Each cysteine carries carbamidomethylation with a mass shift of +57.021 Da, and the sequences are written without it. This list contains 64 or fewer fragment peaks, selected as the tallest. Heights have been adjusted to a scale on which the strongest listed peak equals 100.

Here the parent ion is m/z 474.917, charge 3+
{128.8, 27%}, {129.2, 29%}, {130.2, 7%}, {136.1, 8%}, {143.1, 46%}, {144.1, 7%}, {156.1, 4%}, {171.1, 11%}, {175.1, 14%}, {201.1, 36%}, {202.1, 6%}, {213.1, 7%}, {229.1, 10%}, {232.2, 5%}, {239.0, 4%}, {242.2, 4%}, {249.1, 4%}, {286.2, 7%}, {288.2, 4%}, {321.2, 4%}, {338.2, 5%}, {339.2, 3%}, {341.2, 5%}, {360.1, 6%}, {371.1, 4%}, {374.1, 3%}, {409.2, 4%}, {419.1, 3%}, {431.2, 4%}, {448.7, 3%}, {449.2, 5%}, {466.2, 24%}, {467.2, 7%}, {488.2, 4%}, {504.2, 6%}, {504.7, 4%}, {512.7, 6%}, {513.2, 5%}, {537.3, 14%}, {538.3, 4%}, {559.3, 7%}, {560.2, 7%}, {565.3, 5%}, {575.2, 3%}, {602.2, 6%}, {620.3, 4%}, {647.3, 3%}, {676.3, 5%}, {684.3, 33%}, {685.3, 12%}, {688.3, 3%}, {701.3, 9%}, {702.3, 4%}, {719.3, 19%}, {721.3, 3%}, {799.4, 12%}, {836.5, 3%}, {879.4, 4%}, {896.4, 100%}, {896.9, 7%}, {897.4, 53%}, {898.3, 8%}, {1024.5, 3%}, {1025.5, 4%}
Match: AVDIKPDFAGAYR
Match confidence: 99%
PTMs: none | Elemental formula: C65H99N17O19 | Monoisotopic mass: 1421.7303 Da | Backbone bonds with an ion: 12 of 12 | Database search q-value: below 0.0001 | Protein: Glycosyl transferase, family 2 (Tery_2707, Q111C8) | Residues: 105-117
Fragment matches: 175.1 [y1], 338.2 [y2], 409.2 [y3], 466.2 [y4], 537.3 [y5], 684.3 [y6], 799.4 [y7], 896.4 [y8], 448.7 [y8 2+], 1024.5 [y9], 512.7 [y9 2+], 676.3 [y12 2+], 171.1 [b2], 286.2 [b3], 321.2 [y2-NH3], 879.4 [y8-NH3], 721.3 [b7-H2O], 143.1 [a2], 136.1 [immonium Y], 467.2 [y4 M+1], 538.3 [y5 M+1], 685.3 [y6 M+1]

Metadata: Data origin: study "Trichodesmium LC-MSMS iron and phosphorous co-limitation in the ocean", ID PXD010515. Sample source (organism): Trichodesmium erythraeum IMS101. Experimental condition: strain: IMS101. The proteins were cleaved with trypsin. MS/MS acquired on Orbitrap Fusion. Fragment masses are of low resolution, good to about 0.5 m/z.